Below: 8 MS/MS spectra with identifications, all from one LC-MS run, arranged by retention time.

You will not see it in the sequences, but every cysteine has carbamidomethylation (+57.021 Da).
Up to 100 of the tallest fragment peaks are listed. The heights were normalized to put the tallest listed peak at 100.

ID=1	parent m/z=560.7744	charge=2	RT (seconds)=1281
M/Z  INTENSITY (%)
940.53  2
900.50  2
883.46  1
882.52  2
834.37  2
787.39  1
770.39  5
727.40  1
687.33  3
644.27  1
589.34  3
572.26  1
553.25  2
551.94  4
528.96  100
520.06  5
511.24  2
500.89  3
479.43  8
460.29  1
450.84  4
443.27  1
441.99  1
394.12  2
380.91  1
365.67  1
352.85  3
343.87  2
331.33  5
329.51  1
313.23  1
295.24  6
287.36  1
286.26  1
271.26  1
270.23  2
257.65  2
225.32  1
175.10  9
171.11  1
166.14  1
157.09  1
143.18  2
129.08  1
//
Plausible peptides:
1. VGIM[+15.9949]DEERR (confidence 99%)
Matched intensity: 18% | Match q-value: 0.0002 | Neutral mass: 1119.534 Da
Labelled peaks: y1 175.10 | y2 331.33 | y4 589.34 | y4++ 295.24 | y5++ 352.85 | y8++ 511.24 | y5-NH3 687.33 | prec-H2O++ 551.94

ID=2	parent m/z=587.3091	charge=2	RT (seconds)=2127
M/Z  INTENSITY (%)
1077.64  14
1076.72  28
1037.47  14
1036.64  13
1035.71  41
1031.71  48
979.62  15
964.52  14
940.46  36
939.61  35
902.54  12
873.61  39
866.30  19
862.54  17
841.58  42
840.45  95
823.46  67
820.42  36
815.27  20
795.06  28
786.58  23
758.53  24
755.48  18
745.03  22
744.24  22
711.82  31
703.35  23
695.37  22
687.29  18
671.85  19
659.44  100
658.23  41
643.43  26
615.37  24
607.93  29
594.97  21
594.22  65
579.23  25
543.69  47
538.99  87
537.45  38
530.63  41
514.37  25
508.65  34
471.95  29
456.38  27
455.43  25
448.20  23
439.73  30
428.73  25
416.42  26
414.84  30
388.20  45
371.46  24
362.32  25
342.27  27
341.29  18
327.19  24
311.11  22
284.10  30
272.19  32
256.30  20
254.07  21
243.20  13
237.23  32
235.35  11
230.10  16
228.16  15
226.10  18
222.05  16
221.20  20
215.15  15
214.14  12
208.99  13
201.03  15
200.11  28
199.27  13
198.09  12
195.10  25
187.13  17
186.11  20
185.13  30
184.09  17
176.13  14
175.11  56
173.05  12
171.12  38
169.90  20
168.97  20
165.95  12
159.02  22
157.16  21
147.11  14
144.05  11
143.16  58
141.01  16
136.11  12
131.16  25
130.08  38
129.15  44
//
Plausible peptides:
1. AAGTDADLAAVAK (confidence 90%)
Matched intensity: 13% | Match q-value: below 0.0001 | Neutral mass: 1172.604 Da
Labelled peaks: y1 147.11 | y4 388.20 | y8 758.53 | y9 873.61 | y11 1031.71 | b2 143.16 | b3 200.11 | b5 416.42 | b9 786.58 | y1-H2O 129.15

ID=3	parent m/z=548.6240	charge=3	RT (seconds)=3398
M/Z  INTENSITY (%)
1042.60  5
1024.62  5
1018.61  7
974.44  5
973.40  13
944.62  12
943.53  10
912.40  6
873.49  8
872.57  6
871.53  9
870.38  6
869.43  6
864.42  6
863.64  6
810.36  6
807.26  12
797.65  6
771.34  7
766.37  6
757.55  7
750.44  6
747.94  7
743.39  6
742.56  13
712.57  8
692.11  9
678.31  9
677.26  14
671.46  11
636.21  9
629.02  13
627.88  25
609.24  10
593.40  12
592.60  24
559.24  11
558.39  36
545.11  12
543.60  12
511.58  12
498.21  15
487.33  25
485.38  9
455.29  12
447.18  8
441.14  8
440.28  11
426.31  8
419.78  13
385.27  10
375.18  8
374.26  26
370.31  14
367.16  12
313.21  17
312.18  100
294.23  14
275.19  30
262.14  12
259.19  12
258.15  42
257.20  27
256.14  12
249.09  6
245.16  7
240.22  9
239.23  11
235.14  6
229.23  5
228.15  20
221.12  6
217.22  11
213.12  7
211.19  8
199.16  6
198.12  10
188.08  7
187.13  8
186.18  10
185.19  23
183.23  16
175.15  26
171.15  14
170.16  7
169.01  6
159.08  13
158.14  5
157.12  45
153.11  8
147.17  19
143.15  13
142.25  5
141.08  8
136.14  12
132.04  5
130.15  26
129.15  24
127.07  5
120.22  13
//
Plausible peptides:
1. M[+15.9949]NLNHFEAIALVQK (confidence 99%)
Matched intensity: 30% | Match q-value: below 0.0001 | Neutral mass: 1642.850 Da
Labelled peaks: y1 147.17 | y2 275.19 | y3 374.26 | y4 487.33 | y5 558.39 | y6 671.46 | y7 742.56 | y8 871.53 | y9 1018.61 | y12++ 692.11 | b2 262.14 | b8 973.40 | y1-H2O 129.15 | y1-NH3 130.15 | y2-H2O 257.20 | y2-NH3 258.15 | b5-NH3 609.24 | F immonium 120.22 | y5 13C 559.24 | y7 13C 743.39 | y8 13C 872.57 | b8 13C 974.44

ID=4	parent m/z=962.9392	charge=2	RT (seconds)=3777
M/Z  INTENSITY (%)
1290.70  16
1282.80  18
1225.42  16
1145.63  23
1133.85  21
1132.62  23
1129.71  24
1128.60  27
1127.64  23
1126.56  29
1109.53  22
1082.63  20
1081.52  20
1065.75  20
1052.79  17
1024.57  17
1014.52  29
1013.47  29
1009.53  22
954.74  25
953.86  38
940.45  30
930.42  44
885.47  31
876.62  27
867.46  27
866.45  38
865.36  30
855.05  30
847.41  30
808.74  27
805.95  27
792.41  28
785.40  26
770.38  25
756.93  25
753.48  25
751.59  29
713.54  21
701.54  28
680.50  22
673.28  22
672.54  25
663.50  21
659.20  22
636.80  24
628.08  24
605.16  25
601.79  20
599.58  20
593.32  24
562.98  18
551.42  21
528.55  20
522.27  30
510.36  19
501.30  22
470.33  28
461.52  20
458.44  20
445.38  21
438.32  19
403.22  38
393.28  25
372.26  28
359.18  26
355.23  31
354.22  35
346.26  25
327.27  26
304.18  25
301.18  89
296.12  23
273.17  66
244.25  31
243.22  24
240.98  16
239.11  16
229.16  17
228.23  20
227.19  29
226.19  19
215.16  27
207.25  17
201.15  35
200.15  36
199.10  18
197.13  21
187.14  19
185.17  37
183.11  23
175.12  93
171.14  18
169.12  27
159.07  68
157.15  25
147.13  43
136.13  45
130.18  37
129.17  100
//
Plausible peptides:
1. HYAEAAGSEETWAEFVK (confidence 99%)
Matched intensity: 24% | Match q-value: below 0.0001 | Neutral mass: 1923.864 Da
Labelled peaks: y1 147.13 | y3 393.28 | y4 522.27 | y5 593.32 | y8 1009.53 | y10 1225.42 | y11 1282.80 | b2 301.18 | b3 372.26 | b4 501.30 | y1-H2O 129.17 | b3-H2O 354.22 | a2 273.17 | prec-H2O++ 953.86 | Y immonium 136.13 | W immonium 159.07

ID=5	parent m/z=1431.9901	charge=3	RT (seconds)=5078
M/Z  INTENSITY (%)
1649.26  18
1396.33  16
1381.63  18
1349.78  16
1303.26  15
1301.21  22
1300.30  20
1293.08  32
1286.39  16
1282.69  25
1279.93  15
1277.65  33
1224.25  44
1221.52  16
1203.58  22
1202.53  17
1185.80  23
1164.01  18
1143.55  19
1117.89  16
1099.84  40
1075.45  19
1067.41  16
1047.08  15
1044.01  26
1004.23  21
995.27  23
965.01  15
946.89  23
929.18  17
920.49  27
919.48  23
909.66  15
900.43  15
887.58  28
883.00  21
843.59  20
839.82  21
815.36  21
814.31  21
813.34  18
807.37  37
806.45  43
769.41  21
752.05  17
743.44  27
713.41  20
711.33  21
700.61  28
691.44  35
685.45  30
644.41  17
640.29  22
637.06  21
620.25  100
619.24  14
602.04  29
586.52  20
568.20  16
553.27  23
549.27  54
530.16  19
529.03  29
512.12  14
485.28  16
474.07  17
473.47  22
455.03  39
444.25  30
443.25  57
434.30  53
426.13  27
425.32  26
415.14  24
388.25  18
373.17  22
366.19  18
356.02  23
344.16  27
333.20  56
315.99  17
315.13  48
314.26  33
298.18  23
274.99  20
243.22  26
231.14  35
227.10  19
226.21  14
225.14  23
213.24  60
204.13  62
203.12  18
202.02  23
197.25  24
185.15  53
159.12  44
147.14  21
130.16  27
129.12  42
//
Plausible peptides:
1. LVTEIEGAWKPDQYSNQMGPESHYETTGPEIWADTEGK (confidence 90%)
Matched intensity: 32% | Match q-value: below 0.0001 | Neutral mass: 4292.948 Da
Labelled peaks: y1 147.14 | y2 204.13 | y3 333.20 | y4 434.30 | y5 549.27 | y6 620.25 | y7 806.45 | y8 919.48 | y11 1202.53 | y11++ 602.04 | b2 213.24 | b3 314.26 | b4 443.25 | b6 685.45 | b8 813.34 | b24++ 1381.63 | y1-H2O 129.12 | b4-H2O 425.32 | a2 185.15 | W immonium 159.12

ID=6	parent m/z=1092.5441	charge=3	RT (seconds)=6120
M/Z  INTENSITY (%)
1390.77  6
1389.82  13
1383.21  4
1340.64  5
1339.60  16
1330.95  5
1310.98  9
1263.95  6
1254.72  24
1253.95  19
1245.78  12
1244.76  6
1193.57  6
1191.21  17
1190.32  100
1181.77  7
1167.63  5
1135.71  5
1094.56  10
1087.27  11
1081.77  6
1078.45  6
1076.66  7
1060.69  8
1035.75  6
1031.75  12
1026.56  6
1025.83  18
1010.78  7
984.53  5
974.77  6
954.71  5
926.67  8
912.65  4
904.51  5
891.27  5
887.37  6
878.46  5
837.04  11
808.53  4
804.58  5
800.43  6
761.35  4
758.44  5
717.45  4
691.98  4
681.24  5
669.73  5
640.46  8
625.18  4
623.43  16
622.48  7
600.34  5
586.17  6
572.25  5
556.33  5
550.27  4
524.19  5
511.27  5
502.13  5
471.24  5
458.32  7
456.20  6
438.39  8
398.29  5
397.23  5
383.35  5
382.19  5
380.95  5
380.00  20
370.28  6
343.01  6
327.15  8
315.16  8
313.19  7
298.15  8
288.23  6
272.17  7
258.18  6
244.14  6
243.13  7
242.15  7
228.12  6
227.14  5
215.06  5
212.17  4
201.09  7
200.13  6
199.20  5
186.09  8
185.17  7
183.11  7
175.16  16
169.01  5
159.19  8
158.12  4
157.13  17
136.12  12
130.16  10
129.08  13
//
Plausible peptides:
1. AIQGETGIKPEWAAESFTDLEEDVRQSLR (confidence 98%)
Matched intensity: 17% | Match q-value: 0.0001 | Neutral mass: 3274.610 Da
Labelled peaks: y1 175.16 | y2 288.23 | y6 758.44 | y6++ 380.00 | y15++ 912.65 | y18++ 1076.66 | y21++ 1253.95 | y24+++ 926.67 | b2 185.17 | b3 313.19 | b4 370.28 | b6 600.34 | y8-H2O 984.53 | a2 or y1-H2O 157.13 | W immonium 159.19

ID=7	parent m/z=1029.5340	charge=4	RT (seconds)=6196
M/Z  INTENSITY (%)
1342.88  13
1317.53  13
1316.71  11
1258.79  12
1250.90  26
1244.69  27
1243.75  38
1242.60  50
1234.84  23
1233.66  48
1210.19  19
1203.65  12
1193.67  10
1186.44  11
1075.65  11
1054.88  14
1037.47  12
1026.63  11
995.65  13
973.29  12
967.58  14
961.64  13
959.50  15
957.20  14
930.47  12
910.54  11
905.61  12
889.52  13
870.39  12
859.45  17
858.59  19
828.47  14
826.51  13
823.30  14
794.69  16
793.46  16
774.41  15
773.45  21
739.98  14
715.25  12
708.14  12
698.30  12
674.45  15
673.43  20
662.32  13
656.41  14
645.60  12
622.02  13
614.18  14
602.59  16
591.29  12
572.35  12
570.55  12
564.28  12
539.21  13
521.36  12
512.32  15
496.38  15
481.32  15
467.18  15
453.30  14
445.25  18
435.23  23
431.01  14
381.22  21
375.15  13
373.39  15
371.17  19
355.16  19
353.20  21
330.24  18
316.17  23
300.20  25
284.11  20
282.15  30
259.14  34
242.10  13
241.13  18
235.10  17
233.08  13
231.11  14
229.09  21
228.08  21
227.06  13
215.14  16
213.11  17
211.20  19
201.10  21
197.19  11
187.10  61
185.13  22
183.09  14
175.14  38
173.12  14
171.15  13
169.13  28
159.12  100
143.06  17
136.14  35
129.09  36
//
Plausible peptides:
1. YALVAGDRDIEAGTVGLKDLSTGDQIDVPADSVVAEVLSR (confidence 90%)
Matched intensity: 18% | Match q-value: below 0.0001 | Neutral mass: 4114.107 Da
Labelled peaks: y1 175.14 | y3 375.15 | y7 773.45 | y9 959.50 | y12 1242.60 | y12++ 622.02 | b2 235.10 | b9++ 481.32 | b11 1203.65 | b11++ 602.59 | b19++ 973.29 | y6-H2O 656.41 | b3-H2O 330.24 | b8-H2O 828.47 | Y immonium 136.14 | y12 13C 1243.75

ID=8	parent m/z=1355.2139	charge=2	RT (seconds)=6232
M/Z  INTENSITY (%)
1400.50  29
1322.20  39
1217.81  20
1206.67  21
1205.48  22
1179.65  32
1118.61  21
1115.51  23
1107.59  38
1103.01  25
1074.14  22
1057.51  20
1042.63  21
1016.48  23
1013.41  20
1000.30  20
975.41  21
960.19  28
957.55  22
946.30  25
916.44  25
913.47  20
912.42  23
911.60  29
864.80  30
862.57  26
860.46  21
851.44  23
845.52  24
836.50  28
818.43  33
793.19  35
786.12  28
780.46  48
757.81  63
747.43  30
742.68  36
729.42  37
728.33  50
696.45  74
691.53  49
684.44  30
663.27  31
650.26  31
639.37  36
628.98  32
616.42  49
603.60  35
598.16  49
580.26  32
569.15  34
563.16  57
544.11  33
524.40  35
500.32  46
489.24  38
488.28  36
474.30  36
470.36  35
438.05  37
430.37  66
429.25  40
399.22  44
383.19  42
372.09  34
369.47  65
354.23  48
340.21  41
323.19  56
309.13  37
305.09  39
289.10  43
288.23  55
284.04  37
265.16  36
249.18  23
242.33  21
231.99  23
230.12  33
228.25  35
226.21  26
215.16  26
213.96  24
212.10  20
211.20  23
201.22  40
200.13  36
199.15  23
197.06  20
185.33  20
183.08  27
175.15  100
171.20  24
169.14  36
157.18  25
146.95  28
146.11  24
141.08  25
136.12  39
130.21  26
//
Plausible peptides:
1. ADSLTQIGPQVPALIYLNSPSNPTGR (confidence 90%)
Matched intensity: 17% | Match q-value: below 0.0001 | Neutral mass: 2708.413 Da
Labelled peaks: y1 175.15 | y2 231.99 | y4 430.37 | y5 544.11 | y7 728.33 | y10 1042.63 | y11 1205.48 | b5 488.28 | b6 616.42 | y1-H2O 157.18 | y2-NH3 215.16 | b2-H2O 169.14 | b5-H2O 470.36 | Y immonium 136.12 | y11 13C 1206.67

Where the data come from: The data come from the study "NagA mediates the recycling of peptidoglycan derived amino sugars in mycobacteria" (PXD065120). Species: Mycolicibacterium smegmatis. Recorded for this sample: material: whole cells; medium: Middlebrook 7H9; time: mid-exponential phase (OD600 0.8); genotype: wild type. The sample was digested using trypsin. Spectra were acquired on Orbitrap Fusion. MS2 resolution: low (0.5 m/z tolerance).